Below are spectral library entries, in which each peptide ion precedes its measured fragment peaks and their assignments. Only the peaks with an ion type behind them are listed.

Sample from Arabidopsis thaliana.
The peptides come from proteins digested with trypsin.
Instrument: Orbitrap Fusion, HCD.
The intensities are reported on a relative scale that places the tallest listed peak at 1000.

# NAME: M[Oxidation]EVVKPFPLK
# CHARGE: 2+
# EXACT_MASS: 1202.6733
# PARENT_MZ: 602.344
M/Z & abundance & Ion \\
86.096 & 385 & imm. L/I \\
102.055 & 173 & imm. E \\
129.102 & 1000 & y1-H2O+ \\
130.086 & 404 & y1-NH3+ \\
147.112 & 549 & y1+ \\
213.086 & 199 & b2-CH4SO+ \\
249.091 & 241 & a2+ \\
259.076 & 194 & b2-H2O+ \\
260.196 & 160 & y2+ \\
277.086 & 600 & b2+ \\
312.155 & 535 & b3-CH4SO+ \\
357.249 & 793 & y3+ \\
373.225 & 168 & internal KPF \\
376.154 & 937 & b3+ \\
475.224 & 321 & b4+ \\
570.347 & 995 & prec-CH4SO++ \\
729.465 & 383 & y6+ \\
828.536 & 912 & y7+ \\
847.429 & 175 & b7+ \\
927.607 & 677 & y8+ \\
P(correct): 99%